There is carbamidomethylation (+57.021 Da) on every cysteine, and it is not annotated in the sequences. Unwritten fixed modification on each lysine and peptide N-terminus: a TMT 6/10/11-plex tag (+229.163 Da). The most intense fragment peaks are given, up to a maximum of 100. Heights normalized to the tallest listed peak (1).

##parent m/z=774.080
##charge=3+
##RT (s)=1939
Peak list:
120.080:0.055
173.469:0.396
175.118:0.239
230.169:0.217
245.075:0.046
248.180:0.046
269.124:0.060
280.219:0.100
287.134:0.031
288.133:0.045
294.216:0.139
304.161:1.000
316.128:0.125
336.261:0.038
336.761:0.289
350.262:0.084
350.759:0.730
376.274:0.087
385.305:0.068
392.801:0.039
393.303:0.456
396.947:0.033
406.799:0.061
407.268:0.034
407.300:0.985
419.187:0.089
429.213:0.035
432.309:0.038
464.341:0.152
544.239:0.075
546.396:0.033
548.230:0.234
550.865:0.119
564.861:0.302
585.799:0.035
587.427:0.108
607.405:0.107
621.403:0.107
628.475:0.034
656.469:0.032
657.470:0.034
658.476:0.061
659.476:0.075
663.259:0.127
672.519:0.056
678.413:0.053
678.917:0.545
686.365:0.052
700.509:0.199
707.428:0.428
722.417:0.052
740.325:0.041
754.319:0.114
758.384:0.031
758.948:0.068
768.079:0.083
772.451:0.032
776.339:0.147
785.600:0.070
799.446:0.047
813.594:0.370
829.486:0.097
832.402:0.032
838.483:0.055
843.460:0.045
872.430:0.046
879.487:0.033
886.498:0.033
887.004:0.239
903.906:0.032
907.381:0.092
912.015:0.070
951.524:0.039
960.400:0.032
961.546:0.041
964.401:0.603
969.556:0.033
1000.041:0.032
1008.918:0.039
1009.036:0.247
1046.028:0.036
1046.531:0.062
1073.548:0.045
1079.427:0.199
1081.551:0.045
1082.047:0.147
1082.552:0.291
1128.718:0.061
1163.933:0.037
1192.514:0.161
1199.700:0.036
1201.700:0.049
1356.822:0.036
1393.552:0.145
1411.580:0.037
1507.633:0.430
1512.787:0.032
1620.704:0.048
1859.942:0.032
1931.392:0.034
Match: KLLPW(+31.99)LDGMLDEDER [90%]
Molecular formula: C97[13C]8H168N22[15N]2O32S
Bonds covered: 13 of 14
Organism: Chaetomium thermophilum
Stretches of unproven order: P4-W5
Explained peaks: y1 at 175.118 | tag ion at 230.169 | int DE at 245.075 | y2-NH3 at 287.134 | int PW(+31.99)-CO at 288.133 | b1 2+ at 294.216 | y2 at 304.161 | int PW(+31.99) at 316.128 | b2 2+ at 350.759 | b3 2+ at 407.300 | y3 at 419.187 | int LPW(+31.99) at 429.213 | int PW(+31.99)LD at 544.239 | y4 at 548.230 | b5 2+ at 564.861 | b1 at 587.427 | b6 2+ at 621.403 | y5 at 663.259 | a2 at 672.519 | b7 2+ at 678.917 | b2 at 700.509 | b8 2+ at 707.428 | y12 2+ at 754.319 | precursor-H2O 3+ at 768.079 | y6 at 776.339 | a3 at 785.600 | b3 at 813.594 | b10 2+ at 829.486 | b11 2+ at 887.004 | y7 at 907.381 | b12 2+ at 951.524 | y8 at 964.401 | b13-H2O 2+ at 1000.041 | b13 2+ at 1009.036 | b14 2+ at 1073.548 | y9 at 1079.427 | b5 at 1128.718 | y10 at 1192.514 | b7 at 1356.822 | y11-NH3 at 1393.552 | y12 at 1507.633 | y13 at 1620.704

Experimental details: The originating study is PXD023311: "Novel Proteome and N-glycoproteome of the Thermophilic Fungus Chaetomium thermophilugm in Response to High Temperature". The sample is from Thermochaetoides thermophila. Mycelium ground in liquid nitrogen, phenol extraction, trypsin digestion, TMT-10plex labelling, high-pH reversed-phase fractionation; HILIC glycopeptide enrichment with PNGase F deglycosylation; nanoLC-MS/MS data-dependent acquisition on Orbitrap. Recorded for this sample: strain: CGMCC 3.17990; material: mycelium; medium: CCM medium; time: 3 days growth; temperature: 30, 50 and 55 °C mixed in one TMT set; fraction: 2. Digestion enzyme: trypsin. Spectra were recorded on Q Exactive Plus using HCD fragmentation.